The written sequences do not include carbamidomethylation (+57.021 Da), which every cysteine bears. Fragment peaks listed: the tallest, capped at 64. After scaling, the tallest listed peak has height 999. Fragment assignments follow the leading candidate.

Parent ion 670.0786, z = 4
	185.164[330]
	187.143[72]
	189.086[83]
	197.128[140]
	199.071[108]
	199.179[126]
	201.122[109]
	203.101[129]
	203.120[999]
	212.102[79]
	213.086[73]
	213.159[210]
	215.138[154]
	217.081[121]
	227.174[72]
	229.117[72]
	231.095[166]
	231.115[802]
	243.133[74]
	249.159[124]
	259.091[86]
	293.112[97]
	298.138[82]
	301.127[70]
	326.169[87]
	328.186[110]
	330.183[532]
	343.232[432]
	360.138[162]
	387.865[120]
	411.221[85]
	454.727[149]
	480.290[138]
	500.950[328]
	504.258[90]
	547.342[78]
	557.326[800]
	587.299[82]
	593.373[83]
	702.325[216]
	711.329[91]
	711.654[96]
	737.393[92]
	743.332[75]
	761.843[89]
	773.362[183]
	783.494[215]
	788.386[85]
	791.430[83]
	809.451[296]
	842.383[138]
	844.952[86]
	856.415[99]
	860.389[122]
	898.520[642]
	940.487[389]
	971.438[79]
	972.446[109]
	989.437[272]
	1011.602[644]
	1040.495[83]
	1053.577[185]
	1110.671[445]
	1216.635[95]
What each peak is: 343.232 (y3 +PVK); 480.290 (y4 +H); 593.373 (y5 +I); 809.451 (y7 +SE); 940.487 (y8 +M); 1053.577 (y9 +I); 1216.635 (y10 +Y); 788.386 (y13++ +TEE); 587.299 (b5); 702.325 (b6 +D); 773.362 (b7 +A); 860.389 (b8 +S); 989.437 (b9 +E); 791.430 (y7-H2O); 842.383 (b8-H2O); 360.138 (internal-TEE)
Candidate peptides:
  KLETDDASELTEEYIMSEIHPVK | 99%
Chemical formula: C116H185N27O43S
Calculated monoisotopic mass: 2676.2840 Da
Precursor mass error: +0.5 ppm
Protein: Twinfilin (TRIADDRAFT_50159, B3RUU2)
Position in protein: 279-301
Residues the ladder does not order: K1-D5, T11-E13, S17-E18, P21-K23
Likely co-fragmented peptide: MVVLDLIPEAIK, charge 2, m/z 670.90; its peaks: 231.115 (b2); 330.183 (b3); 557.326 (y5); 783.494 (y7); 898.520 (y8); 1011.602 (y9); 1110.671 (y10)

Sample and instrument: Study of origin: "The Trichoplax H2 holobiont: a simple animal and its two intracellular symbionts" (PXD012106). The sample analysed here came from Trichoplax sp. H2. Protein cleavage by trypsin. Tandem mass spectra were obtained on Q Exactive by means of HCD fragmentation.